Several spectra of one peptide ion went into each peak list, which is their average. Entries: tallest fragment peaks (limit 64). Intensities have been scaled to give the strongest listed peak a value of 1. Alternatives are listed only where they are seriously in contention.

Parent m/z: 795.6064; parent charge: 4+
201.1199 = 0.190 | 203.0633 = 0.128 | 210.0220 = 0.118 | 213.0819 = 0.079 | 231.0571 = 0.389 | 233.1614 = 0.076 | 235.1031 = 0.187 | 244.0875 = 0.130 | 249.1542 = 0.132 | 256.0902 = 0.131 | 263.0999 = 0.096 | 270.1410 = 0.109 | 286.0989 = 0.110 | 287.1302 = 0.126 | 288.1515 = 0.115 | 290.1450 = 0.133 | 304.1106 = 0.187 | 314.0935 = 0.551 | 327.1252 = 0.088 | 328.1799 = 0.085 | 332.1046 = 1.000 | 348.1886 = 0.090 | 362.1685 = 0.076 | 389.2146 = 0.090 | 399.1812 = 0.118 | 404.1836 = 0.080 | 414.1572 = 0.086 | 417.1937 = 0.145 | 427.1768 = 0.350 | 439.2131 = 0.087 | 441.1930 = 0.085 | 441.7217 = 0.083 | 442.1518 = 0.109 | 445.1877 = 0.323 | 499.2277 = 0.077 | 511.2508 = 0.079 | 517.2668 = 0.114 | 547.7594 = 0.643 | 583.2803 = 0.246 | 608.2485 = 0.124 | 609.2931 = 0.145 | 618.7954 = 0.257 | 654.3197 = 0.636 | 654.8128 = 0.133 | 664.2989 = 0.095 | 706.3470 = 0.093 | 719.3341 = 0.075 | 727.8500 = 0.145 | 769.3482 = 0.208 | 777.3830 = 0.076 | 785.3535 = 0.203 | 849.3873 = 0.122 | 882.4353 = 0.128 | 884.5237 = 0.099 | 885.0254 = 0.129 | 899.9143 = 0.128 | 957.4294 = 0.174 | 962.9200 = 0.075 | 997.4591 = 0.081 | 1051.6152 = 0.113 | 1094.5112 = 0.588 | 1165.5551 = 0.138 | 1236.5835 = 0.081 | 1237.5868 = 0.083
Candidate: DDTIYSDGTANLDTGADFAAAPDIDHLNDR [99%]
Modified residues: none
Molecular formula: C133H199N37O54
Monoisotopic mass: 3178.3963 Da
Assigned peaks:
203.0633: a2
213.0819: internal PD
231.0571: b2
235.1031: internal DF-CO
244.0875: internal GAD
263.0999: internal DF
287.1302: internal TAN
290.1450: y2
304.1106: a3
314.0935: b3-H2O
332.1046: b3
404.1836: y3
417.1937: a4
427.1768: b4-H2O
441.1930: internal PDID
441.7217: y7²⁺
445.1877: b4
499.2277: y8²⁺
517.2668: y4
547.7594: y9²⁺
583.2803: y10²⁺
608.2485: b5
618.7954: y11²⁺
654.3197: y5
719.3341: y13-NH3²⁺
727.8500: y13²⁺
769.3482: y6
785.3535: y14²⁺
849.3873: y16²⁺
882.4353: y7
899.9143: y17²⁺
957.4294: y18²⁺
997.4591: y8
1094.5112: y9
1165.5551: y10
1236.5835: y11
1237.5868: y11+i

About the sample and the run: The origin of the sample is Zea mays. Fragmentation type: CID.